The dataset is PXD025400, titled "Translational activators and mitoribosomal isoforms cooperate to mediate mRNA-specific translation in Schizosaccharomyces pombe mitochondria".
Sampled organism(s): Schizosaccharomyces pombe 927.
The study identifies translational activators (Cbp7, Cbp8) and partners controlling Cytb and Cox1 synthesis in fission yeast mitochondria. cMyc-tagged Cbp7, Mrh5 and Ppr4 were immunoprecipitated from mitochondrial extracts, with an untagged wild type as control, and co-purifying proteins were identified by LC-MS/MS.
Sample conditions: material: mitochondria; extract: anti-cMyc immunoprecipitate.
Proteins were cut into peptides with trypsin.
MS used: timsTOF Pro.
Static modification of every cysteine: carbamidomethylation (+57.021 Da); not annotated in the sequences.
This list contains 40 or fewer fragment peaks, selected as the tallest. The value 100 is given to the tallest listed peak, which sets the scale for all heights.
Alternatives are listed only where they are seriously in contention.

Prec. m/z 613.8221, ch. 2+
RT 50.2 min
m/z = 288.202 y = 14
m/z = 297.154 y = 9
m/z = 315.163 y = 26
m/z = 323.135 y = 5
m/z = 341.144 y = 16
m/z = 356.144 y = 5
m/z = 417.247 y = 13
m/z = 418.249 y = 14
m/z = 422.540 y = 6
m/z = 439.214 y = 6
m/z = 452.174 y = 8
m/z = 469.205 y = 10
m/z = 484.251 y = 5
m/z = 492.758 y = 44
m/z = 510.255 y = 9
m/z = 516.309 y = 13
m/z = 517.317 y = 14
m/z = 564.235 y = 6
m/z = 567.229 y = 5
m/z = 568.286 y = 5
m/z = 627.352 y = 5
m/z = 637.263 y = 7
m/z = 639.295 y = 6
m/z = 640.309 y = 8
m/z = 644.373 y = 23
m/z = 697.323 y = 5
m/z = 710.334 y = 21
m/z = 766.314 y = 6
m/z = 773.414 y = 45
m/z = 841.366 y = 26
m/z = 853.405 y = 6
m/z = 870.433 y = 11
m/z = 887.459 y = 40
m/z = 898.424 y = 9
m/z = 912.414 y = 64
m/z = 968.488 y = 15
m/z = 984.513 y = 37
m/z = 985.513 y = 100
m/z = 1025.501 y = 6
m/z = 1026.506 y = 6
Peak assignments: 288.202 = y2 +LR, 417.247 = y3 +E, 516.309 = y4 +V, 644.373 = y5 +Q, 773.414 = y6 +E, 887.459 = y7 +N, 984.513 = y8 +P, 492.758 = y8 2+, 627.352 = y5-NH3, 870.433 = y7-NH3, 484.251 = y8-NH3 2+, 323.135 = internal EPN-H2O, 341.144 = internal EPN, 469.205 = internal PNEQ
Best candidate: LEPNEQVELR 0.99
Chemical formula: C52H87N15O19; Calculated mass: 1225.6303 Da; Matched intensity: 41%; Backbone bonds with an ion: 7 of 9; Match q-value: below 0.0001; Protein match: Phospholipid-transporting ATPase dnf2 (dnf2, Q09891); Position in protein: 774-783; Protein's organism: Schizosaccharomyces pombe
Apparently also in the isolation window: NSIAMAEAYEK [z=2] - 510.255 = y4, 639.295 = y5, 710.334 = y6, 912.414 = y8, 1025.501 = y9